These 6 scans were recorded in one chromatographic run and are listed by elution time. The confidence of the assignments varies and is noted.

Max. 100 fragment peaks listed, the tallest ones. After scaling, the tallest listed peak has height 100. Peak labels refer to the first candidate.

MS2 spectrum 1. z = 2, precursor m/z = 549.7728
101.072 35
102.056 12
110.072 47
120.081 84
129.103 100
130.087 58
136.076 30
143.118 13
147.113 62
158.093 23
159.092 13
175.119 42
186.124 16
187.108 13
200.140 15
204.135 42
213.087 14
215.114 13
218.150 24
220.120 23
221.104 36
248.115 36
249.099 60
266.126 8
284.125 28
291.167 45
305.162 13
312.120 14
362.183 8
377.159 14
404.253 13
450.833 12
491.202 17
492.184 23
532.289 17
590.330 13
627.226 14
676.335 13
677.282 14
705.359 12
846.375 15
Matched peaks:
101.072	a1
110.072	Imm-H
129.103	y1-H2O
130.087	y1-NH3
147.113	y1
159.092	Imm-W
186.124	y2-H2O
187.108	y2-NH3
204.135	y2
248.115	b2-H2O
249.099	b2-NH3
266.126	b2
291.167	y3
377.159	b3-NH3
404.253	y4
491.202	b4-H2O
492.184	b4-NH3
590.330	y5
677.282	b5-H2O
705.359	y6
Possible sequences:
- QHQDWLSGK: 0.99
Formula: C48H71N15O15; Cleavage: one end was not made by the enzyme

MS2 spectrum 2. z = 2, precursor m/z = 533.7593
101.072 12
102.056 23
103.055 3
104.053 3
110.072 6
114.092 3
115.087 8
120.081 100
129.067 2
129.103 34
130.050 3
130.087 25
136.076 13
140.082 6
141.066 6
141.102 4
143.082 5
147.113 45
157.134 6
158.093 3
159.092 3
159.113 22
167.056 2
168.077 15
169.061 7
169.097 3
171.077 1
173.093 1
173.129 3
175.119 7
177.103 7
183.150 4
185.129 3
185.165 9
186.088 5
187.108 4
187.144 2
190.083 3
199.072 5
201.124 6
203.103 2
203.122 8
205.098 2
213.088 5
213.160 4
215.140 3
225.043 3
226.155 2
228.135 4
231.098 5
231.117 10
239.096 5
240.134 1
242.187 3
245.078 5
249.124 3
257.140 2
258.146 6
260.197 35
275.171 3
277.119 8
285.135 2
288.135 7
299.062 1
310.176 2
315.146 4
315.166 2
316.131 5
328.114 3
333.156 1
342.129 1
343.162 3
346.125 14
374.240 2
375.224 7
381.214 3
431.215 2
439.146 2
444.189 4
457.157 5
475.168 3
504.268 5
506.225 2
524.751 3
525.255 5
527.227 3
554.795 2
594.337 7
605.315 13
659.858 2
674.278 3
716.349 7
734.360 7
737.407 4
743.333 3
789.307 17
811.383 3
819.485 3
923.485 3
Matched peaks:
101.072	a1
102.056	Imm-E
120.081	Imm-F
129.103	y1-H2O
130.087	y1-NH3
147.113	y1
158.093	a2
168.077	b2-H2O
169.061	b2-NH3
177.103	int GF-CO
186.088	b2
203.103	int ET-CO
205.098	int GF
213.088	int ET-H2O
231.098	int ET
242.187	y2-H2O
245.078	int ED
249.124	int FE-CO
260.197	y2
277.119	int FE
315.146	b3-H2O
316.131	b3-NH3
328.114	int TED-H2O
333.156	b3
346.125	int TED
375.224	y3
444.189	b4-H2O
475.168	int ETED
504.268	y4
524.751	precursor-H2O++
605.315	y5
674.278	b6-H2O
716.349	y6-H2O
734.360	y6
789.307	b7-H2O
Possible sequences:
- QGFETEDIK: 0.99
Formula: C46H71N11O18; Cleavage: one end was not made by the enzyme

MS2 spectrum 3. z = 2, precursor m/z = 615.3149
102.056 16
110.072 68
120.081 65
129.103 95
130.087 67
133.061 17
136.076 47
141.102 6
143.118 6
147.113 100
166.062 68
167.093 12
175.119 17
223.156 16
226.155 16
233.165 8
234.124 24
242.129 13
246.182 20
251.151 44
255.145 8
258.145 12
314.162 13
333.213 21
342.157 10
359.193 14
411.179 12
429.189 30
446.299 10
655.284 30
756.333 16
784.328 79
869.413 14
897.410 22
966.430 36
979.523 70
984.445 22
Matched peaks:
102.056	Imm-E
110.072	Imm-H
120.081	Imm-F
129.103	y1-H2O
130.087	y1-NH3
147.113	y1
167.093	a1
246.182	y2
314.162	a2
333.213	y3
342.157	b2
411.179	b3-H2O
429.189	b3
446.299	y4
655.284	b5
756.333	a6
784.328	b6
869.413	a7
897.410	b7
966.430	b8-H2O
984.445	b8
Possible sequences:
- (cam)-HFSPEEISVK: 0.55
- H(cam)FSPEEISVK: 0.15

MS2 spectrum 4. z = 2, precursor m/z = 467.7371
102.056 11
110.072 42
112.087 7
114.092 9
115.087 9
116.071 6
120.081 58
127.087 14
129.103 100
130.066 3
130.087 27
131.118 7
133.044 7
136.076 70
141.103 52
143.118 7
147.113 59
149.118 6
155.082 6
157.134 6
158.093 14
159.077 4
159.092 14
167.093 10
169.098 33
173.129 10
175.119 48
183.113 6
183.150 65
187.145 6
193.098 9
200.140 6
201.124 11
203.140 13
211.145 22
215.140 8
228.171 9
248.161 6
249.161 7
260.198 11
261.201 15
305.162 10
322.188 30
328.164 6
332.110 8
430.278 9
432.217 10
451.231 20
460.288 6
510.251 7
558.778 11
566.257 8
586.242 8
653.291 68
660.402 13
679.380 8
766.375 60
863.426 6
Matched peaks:
102.056	Imm-E
112.087	Imm-R-NH3
120.081	Imm-F
141.103	a2
158.093	y1-NH3
169.098	b2
175.119	y1
305.162	y2-NH3
322.188	y2
332.110	int SDE
432.217	y7++
451.231	y3
566.257	y4
653.291	y5
766.375	y6
863.426	y7
Possible sequences:
- APLSDEFR: 0.99
Formula: C41H63N11O14; Cleavage: one end was not made by the enzyme

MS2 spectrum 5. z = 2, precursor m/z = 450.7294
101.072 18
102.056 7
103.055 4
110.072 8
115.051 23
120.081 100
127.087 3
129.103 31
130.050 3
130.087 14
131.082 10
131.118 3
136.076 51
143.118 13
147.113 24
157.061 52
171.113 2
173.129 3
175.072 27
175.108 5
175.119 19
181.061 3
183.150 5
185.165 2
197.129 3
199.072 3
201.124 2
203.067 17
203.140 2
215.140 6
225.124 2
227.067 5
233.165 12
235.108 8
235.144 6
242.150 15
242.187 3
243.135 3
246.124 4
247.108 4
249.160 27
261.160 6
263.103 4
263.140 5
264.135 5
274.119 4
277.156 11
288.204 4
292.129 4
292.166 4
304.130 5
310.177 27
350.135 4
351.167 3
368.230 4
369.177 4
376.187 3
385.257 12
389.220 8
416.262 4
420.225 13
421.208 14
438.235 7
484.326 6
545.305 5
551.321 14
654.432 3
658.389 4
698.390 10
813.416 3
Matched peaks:
101.072	Imm-Q
120.081	Imm-F
129.103	y1-H2O
130.087	y1-NH3
136.076	Imm-Y
147.113	y1
175.072	a2
203.067	b2
233.165	int FL-CO
235.108	int DF-CO
242.150	int LQ
261.160	int FL
263.103	int DF
264.135	int QY-CO
292.129	int QY
292.166	y2-H2O
310.177	y2
350.135	b3
376.187	int DFL
389.220	int FLQ
420.225	y3-H2O
421.208	y3-NH3
438.235	y3
551.321	y4
698.390	y5
813.416	y6
Possible sequences:
- SDFLQYK: 0.99
Formula: C42H61N9O13; Cleavage: one end was not made by the enzyme

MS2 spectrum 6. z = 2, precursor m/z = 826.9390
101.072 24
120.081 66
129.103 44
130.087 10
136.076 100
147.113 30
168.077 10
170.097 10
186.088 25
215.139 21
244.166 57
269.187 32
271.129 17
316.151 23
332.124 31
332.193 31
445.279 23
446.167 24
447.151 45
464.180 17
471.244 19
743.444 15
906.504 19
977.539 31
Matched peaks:
101.072	a1
129.103	y1-H2O
130.087	y1-NH3
136.076	Imm-Y
147.113	y1
168.077	b2-H2O
186.088	b2
332.124	b3-NH3
332.193	y3
445.279	y4
446.167	b4-H2O
447.151	b4-NH3
464.180	b4
743.444	y7
906.504	y8
977.539	y9
Possible sequences:
- QGYDVIAYLANIGQK: 0.99
Formula: C75H117N19O23; Cleavage: one end was not made by the enzyme

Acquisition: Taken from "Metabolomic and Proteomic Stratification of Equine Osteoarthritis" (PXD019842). Taxonomy: Equus caballus. Experimental condition: material: synovial fluid; extract: ProteoMiner depleted. The protease here was trypsin. The instrument in this experiment was Q Exactive.